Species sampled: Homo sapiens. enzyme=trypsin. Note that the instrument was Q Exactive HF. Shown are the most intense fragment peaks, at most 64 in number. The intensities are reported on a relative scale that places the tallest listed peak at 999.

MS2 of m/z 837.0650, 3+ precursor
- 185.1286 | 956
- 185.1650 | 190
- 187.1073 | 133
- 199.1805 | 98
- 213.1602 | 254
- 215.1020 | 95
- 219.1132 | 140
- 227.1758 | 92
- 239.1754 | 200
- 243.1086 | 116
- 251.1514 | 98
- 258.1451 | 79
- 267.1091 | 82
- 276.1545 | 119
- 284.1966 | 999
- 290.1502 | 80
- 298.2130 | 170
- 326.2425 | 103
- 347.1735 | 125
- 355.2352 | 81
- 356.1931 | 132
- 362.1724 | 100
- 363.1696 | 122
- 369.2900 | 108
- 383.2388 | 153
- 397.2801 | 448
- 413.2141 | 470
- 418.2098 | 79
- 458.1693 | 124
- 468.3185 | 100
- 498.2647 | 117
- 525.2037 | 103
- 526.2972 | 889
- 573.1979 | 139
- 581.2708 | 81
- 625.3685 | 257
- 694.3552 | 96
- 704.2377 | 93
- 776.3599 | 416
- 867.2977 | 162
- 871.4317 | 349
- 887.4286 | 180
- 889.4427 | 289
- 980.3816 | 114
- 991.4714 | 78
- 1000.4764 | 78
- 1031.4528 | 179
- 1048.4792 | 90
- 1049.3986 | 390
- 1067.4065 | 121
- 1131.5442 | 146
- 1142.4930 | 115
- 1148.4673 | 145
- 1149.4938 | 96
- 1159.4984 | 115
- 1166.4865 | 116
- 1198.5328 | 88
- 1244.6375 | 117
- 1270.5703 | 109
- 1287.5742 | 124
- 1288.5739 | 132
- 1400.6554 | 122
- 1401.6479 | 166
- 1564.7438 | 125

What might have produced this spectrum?
MPC[+57.0215]AEDYLSVVLNQLC[+47.9847]VLHEK
Reliability: 90%

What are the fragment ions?
276.1545: y(2), 413.2141: y(3), 526.2972: y(4), 625.3685: y(5), 776.3599: y(6), 889.4427: y(7), 1131.5442: y(9), 1244.6375: y(10), 704.2377: b(6), 867.2977: b(7), 980.3816: b(8), 1067.4065: b(9), 1166.4865: b(10), 258.1451: y(2)-H2O, 871.4317: y(7)-H2O, 1000.4764: y(8)-NH3, 1049.3986: b(9)-H2O, 1148.4673: b(10)-H2O, 356.1931: int(LNQ), 458.1693: int(PC[+57.0215]AE), 573.1979: int(PC[+57.0215]AED)

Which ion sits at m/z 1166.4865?
The identity of the m/z 1166.4865 peak is b(10): the first 10 residues (MPCAEDYLSV), charge 1+.